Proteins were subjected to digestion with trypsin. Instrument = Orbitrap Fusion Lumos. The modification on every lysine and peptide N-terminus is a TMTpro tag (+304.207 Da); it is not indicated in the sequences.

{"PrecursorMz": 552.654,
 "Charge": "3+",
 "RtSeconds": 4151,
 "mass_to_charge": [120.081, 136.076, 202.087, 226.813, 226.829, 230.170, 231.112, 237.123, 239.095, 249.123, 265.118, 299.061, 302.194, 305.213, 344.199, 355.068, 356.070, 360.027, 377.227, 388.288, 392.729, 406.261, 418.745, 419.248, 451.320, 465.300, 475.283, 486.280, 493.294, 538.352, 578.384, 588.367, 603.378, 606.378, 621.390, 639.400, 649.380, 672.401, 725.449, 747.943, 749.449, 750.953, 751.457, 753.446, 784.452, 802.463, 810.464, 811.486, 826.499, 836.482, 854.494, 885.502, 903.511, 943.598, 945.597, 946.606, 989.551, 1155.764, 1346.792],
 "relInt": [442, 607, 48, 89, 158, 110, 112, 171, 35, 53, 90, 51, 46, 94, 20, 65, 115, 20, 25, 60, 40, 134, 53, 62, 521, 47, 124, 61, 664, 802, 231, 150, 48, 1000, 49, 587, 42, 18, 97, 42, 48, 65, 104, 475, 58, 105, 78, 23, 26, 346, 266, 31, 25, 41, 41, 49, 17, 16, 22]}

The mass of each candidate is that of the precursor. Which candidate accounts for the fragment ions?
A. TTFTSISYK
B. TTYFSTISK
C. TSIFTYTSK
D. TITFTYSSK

Best fit: C

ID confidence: near certain, 99%
Assignments:
  451.320 y1
  538.352 y2
  639.400 y3
  802.463 y4
  903.511 y5
  406.261 b1
  493.294 b2
  606.378 b3
  753.446 b4
  854.494 b5
  621.390 y3-H2O
  784.452 y4-H2O
  392.729 y4-H2O++
  885.502 y5-H2O
  475.283 b2-H2O
  588.367 b3-H2O
  836.482 b5-H2O
  465.300 a2
  578.384 a3
  725.449 a4
  826.499 a5
  231.112 internal-FT-H2O
  237.123 internal-TY-CO
  249.123 internal-FT
  265.118 internal-TY
  120.081 imm F
  136.076 imm Y
  305.213 intact tag